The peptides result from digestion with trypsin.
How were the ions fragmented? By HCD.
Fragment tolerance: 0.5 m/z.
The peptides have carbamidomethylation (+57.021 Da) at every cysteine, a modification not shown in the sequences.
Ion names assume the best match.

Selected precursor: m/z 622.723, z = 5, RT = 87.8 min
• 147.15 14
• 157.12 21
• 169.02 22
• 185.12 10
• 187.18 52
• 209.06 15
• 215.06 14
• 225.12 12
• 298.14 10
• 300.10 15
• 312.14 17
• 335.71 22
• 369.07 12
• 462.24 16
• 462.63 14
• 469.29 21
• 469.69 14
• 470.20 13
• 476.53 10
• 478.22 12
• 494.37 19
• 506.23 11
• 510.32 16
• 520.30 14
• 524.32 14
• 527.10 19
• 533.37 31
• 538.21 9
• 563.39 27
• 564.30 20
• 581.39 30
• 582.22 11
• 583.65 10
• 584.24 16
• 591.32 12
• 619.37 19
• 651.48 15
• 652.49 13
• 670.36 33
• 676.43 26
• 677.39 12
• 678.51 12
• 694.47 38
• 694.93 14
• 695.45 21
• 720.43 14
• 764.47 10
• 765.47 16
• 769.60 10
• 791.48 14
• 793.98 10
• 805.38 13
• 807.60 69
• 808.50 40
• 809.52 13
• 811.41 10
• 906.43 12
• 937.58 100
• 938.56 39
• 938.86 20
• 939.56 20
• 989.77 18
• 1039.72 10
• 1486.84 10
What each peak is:
y1	147.15
y4	462.24
y5	533.37
y6	670.36
y6²⁺	335.71
y7	769.60
y9	937.58
y9²⁺	469.29
y15²⁺	811.41
b1	157.12
b4	494.37
b5	581.39
b6	694.47
b7	807.60
b5-H2O	563.39
b6-H2O or b12²⁺	676.43
precursor-H2O⁵⁺	619.37
b5 13C	582.22
b7 13C	808.50
y9 13C	938.56
Match: (carb)-LLSHSLLVTLACHHPSDFTPAVHASLDK (90%)
Modified residues: carbamylation on the N-terminus
Calculated monoisotopic mass: 3108.5815 Da
Cleavages seen: 12 of 27
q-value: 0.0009
Precursor neutral mass: 3108.579 Da